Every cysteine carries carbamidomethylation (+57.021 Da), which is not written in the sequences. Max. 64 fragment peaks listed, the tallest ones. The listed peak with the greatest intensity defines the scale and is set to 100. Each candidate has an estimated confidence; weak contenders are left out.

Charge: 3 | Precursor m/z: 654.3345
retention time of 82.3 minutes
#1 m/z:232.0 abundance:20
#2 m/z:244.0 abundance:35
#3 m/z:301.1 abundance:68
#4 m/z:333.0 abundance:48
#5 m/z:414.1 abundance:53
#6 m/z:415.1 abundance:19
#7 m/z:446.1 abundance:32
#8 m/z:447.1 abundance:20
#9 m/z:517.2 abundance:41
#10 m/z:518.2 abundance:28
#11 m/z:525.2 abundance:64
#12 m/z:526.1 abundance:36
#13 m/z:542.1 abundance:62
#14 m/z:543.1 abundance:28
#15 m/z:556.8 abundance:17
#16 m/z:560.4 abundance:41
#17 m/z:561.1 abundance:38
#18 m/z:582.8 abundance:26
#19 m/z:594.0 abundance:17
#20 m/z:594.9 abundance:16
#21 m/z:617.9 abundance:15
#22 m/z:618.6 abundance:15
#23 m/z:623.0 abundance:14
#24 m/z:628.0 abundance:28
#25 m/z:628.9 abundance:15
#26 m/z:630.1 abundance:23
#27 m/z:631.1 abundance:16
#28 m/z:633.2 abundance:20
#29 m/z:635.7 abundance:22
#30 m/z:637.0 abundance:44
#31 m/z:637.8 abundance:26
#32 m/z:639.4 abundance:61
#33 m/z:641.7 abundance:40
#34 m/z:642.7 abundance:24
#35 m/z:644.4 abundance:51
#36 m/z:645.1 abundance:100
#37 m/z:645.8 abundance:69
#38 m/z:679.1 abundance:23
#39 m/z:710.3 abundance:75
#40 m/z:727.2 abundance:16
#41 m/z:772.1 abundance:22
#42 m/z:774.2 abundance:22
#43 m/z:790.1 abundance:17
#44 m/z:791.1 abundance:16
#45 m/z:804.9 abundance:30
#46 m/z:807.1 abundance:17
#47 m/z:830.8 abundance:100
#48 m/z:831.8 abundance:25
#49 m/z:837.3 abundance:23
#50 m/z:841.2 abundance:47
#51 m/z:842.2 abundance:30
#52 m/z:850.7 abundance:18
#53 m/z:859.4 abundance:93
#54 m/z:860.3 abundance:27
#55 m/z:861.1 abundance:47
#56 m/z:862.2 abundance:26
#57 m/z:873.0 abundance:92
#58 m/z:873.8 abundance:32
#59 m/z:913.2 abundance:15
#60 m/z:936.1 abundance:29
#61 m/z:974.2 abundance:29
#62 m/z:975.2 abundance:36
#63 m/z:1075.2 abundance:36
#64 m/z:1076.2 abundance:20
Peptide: SEAYDIQELADALQLGPK
Reliability: 0.99
Modifications: none
Monoisotopic mass: 1959.9789 Da
Precursor mass error: +1.4 ppm
Explained intensity: 38%
Cleavages seen: 10 of 17
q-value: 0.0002
Neutral mass: 1959.982 Da
Peak labels:
830.8,b15^2
859.4,b16^2
873.0,y16^2
710.3,b13^2
301.1,y3
525.2,b9^2
542.1,y5
414.1,y4
641.7,y12^2
561.1,b10^2
244.0,y2
543.1,y5 isotope
679.1,b6
837.3,y15^2
774.2,b14^2
415.1,y4 isotope
618.6,b11^2

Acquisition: Proteolytic enzyme: trypsin. Ions fragmented via CID. Fragment masses are of low resolution, good to about 0.5 m/z.